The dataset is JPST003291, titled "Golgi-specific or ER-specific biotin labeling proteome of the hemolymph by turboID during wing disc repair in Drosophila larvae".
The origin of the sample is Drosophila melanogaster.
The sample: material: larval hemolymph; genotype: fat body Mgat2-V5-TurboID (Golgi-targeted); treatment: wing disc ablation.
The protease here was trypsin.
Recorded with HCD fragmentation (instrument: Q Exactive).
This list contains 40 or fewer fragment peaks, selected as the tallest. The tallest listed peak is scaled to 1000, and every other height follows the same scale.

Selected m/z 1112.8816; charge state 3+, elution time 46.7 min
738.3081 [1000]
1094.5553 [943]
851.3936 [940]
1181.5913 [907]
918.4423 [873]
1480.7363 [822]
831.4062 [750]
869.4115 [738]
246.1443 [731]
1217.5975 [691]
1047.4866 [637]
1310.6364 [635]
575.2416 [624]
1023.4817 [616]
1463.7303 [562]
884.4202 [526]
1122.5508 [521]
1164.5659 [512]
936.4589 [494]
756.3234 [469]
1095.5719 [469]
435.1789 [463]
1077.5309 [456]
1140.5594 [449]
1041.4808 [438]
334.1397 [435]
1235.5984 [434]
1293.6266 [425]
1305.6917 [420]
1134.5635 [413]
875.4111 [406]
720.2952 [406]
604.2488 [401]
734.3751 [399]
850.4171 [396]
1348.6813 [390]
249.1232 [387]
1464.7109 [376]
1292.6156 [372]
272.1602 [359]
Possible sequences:
1. GEFTGTYITAVTATSNEIK(ac)ESPLHGTQNTIN	good, 90%
Chemical formula: C144H226N38O53; Precursor error: +2.2 ppm; Intensity explained: 64%; Bonds covered: 12 of 30; Protein match: Avidin (AVD, P02701); Cleavage: one end was not made by the enzyme; Residues the ladder does not order: G1-F3, G5-Y7, T9-A10, T12-I18, P22-L23, H24-T29, I30-N31
Marked peaks:
- y2+, 246.1443
- FT internal, 249.1232
- TAV internal, 272.1602
- b3+, 334.1397
- b4+, 435.1789
- b6-H2O+, 575.2416
- b7-H2O+, 738.3081
- b7+, 756.3234
- b8-H2O+, 851.3936
- b8+, 869.4115
- y8+, 884.4202
- b10-H2O+, 1023.4817
- b10+, 1041.4808
- y10-NH3+, 1077.5309
- y10+, 1094.5553
- b11-H2O+, 1122.5508
- b11+, 1140.5594
- y11-NH3+, 1164.5659
- y11+, 1181.5913
- y12-H2O+, 1292.6156
- y12-NH3+, 1293.6266
- y12+, 1310.6364
- y13-NH3+, 1463.7303
- y13+, 1480.7363